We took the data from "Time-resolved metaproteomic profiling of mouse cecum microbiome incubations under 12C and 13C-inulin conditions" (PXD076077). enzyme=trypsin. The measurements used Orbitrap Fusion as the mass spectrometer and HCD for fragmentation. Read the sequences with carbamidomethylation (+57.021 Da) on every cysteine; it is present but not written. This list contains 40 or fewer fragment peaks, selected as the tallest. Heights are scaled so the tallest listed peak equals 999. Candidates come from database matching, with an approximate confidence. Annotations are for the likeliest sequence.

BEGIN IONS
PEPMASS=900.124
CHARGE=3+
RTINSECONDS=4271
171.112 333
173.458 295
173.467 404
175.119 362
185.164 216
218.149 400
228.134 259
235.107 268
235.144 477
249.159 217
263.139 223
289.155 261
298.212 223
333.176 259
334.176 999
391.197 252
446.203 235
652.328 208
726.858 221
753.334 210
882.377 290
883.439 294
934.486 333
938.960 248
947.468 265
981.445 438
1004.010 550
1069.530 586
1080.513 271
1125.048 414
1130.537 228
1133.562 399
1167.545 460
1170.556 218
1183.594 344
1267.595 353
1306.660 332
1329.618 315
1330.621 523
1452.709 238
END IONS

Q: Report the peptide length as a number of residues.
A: It has 24 residues.

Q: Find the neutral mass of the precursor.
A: The expression (m/z − 1.00728) × 3 evaluates to 2697.350 Da.

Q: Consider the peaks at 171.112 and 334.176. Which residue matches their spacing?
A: A gap of 163.064 fits tyrosine (Y), residue mass 163.063.

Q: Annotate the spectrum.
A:
ion	m/z
y2 +AK	218.149
y3 +D	333.176
y6 +YGV	652.328
y10	1130.537
y11 +H	1267.595
y16 2+	883.439
y17 2+ +Q	947.468
y18 2+ +L	1004.010
y19 2+ +M	1069.530
y20 2+ +Q	1133.562
b2 +VA	171.112
b3 +Y	334.176
b21 2+	1183.594
y17-NH3 2+	938.960
b20-H2O 2+	1125.048
internal VQ	228.134
internal AY	235.107
internal YV-CO	235.144
internal YV	263.139
internal YVQ	391.197

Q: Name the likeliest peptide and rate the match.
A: {"VAYVQMLQSQGLLHDTYVYGVDAK": "99%"}

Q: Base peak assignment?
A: mz=334.176; ion=b3; description=the first 3 residues (VAY), charge 1+